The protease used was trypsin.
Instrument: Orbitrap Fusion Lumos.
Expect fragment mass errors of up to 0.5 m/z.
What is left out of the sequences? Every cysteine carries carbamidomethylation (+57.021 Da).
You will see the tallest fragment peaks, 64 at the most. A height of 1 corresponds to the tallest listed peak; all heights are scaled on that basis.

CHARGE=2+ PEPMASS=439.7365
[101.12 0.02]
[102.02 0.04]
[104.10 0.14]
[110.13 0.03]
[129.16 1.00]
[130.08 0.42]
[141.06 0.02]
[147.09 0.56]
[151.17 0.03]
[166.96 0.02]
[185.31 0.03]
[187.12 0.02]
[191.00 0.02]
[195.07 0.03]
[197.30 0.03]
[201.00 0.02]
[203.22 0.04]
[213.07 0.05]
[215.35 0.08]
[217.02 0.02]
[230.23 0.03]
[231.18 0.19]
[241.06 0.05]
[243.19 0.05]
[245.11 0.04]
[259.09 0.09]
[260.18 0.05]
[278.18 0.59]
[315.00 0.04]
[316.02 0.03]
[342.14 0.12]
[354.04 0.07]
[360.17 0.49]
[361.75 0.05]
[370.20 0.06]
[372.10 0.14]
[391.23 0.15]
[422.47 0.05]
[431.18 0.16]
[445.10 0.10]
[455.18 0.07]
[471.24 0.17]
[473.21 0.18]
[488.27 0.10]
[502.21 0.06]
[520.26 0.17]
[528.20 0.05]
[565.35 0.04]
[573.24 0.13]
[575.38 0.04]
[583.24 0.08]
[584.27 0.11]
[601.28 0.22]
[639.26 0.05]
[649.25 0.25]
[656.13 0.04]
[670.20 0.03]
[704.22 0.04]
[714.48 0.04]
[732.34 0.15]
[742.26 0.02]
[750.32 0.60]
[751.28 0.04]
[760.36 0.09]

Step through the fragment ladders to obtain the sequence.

The neutral mass calculated from the precursor m/z 439.7365 and charge 2+ is 877.458 Da.

y series (read from the C-terminus; start 19.018, water plus a proton):
y1 147.09: +128.07 = K/Q
y2 278.18: +131.09 = M
y3 391.23: +113.05 = L/I
y4 520.26: +129.03 = E
y5 649.25: +128.99 = E
y6 750.32: +101.07 = T
What is left from the last y ion to MH+: 128.15 = K/Q

b series, N-terminal end first, starting from the mass of a proton (1.007):
b2 230.23: +229.22 = a gap, perhaps D + N, or K/Q + T
b4 488.27: +258.04 = maybe E + E
b5 601.28: +113.01 = L/I
b6 732.34: +131.06 = M
From the last b ion to the whole peptide (MH+ - H2O): 128.12 = K/Q

The spectrum is assigned to KTEEIMK, calculated mass 877.458 Da. Caveat: nothing in these steps tells L from I or K from Q.

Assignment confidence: very strong
Fragment annotation: 101.12 = a1, 104.10 = immonium M, 129.16 = y1-H2O, 147.09 = y1, 213.07 = b2-NH3, 230.23 = b2, 278.18 = y2, 342.14 = b3-NH3, 391.23 = y3, 471.24 = b4-NH3, 488.27 = b4, 502.21 = y4-H2O, 520.26 = y4, 583.24 = b5-H2O, 584.27 = b5-NH3, 601.28 = b5, 649.25 = y5, 732.34 = b6, 750.32 = y6, 751.28 = y6 iso1